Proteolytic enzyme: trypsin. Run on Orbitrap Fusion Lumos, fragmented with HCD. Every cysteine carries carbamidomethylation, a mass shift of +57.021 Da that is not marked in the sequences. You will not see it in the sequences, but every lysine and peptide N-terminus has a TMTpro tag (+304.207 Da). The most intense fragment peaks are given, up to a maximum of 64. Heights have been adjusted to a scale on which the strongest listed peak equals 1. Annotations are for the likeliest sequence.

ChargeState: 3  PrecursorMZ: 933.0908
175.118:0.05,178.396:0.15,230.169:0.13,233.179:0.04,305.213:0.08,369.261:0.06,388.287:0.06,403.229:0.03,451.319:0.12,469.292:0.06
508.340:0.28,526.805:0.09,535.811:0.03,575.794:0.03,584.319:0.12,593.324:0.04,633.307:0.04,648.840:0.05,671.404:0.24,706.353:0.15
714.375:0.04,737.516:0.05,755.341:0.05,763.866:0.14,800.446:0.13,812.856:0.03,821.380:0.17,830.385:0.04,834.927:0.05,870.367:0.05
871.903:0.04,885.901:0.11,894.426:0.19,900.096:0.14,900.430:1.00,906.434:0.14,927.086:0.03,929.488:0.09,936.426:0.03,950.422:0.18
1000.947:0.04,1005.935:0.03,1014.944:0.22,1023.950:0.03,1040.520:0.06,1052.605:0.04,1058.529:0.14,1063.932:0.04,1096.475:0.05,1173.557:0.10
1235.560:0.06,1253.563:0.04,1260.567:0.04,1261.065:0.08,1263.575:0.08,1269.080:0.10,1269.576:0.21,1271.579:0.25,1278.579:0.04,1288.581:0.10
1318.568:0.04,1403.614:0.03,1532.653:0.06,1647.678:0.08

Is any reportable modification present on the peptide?
Yes, it has phosphorylation on S3.

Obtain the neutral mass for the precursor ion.
Using (m/z − 1.00728) × 3, the mass is 2796.251 Da.

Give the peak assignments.
451.319  y1
508.340  y2
671.404  y3
800.446  y4
929.488  y5
1058.529  y6
1173.557  y7
1288.581  y8
1403.614  y9
1532.653  y10
1647.678  y11
737.516  b1
369.261  b1^2
575.794  b4^2
633.307  b5^2
755.341  b7^2
812.856  b8^2
870.367  b9^2
1063.932  b12^2
1040.520  y6-H2O
469.292  b3-H3PO4^2
1052.605  b4-H3PO4
526.805  b4-H3PO4^2
584.319  b5-H3PO4^2
648.840  b6-H3PO4^2
706.353  b7-H3PO4^2
763.866  b8-H3PO4^2
821.380  b9-H3PO4^2
885.901  b10-H3PO4^2
950.422  b11-H3PO4^2
1014.944  b12-H3PO4^2
1096.475  b13-H3PO4^2
900.430  prec-H3PO4^3
927.086  prec-H2O^3
305.213  tag ion

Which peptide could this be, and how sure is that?
KMS(ph)DDEDDDEEEYGK
Estimated probability: 99%

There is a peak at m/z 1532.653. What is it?
m/z 1532.653, ion y10, the last 10 residues (EDDDEEEYGK), charge 1+.

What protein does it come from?
Transcription elongation factor SPT6 (SUPT6H, Q7KZ85), residues 123 to 137.

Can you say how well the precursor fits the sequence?
Computed m/z 933.0908, giving 0.0 ppm error.